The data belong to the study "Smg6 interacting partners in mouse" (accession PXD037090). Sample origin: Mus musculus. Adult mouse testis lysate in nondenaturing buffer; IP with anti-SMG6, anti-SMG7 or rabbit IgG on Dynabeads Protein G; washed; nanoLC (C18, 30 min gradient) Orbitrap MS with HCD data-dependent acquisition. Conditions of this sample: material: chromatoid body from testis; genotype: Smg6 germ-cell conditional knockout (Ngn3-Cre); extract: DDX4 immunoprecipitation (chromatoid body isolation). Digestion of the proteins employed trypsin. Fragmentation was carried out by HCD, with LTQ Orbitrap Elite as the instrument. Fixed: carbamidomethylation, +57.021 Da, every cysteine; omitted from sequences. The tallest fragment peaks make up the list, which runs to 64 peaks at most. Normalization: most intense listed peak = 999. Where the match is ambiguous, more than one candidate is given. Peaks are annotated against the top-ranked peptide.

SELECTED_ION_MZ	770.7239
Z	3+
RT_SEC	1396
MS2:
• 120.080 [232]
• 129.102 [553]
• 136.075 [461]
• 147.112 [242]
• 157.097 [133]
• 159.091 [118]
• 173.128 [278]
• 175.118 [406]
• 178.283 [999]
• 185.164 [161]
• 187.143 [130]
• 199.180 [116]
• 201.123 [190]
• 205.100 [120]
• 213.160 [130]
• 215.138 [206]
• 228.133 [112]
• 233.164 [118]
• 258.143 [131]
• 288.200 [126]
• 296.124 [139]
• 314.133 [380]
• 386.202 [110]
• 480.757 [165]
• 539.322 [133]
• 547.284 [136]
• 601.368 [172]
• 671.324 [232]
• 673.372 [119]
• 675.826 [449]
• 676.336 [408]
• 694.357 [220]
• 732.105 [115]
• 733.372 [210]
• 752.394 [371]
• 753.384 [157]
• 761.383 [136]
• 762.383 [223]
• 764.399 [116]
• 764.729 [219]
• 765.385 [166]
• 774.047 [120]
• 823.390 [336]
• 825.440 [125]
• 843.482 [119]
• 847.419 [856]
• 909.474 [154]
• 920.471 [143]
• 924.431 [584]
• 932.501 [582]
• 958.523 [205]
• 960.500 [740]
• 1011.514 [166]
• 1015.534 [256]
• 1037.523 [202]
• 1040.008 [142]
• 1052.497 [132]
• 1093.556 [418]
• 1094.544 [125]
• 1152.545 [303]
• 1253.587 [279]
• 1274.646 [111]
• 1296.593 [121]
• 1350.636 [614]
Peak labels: 175.118 y1, 694.357 y5, 823.390 y6, 924.431 y7, 1037.523 y8, 1152.545 y9, 1253.587 y10, 1350.636 y11, 675.826 y11^2+, 733.372 b6, 847.419 b7, 960.500 b8, 480.757 b8^2+, 547.284 y4-H2O, 676.336 y5-H2O, 932.501 a8, 764.729 p-H2O^3+, 296.124 PTD-H2O internal, 314.133 PTD internal, 120.080 imm. F
Suggested sequence: CRLFVGNLPTDITEEDFKR
Confidence: confident, 99%
Lower-ranked matches: nothing close
Molecular formula: C101H160N28O32S; Mass error: +1.1 ppm; Intensity explained: 46%; Bonds covered: 10 of 18; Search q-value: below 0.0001; Protein: Paraspeckle component 1 (Pspc1, Q8R326); Residues: 81-99; Organism: Mus musculus; Residues the ladder does not order: C1-G6, E15-K18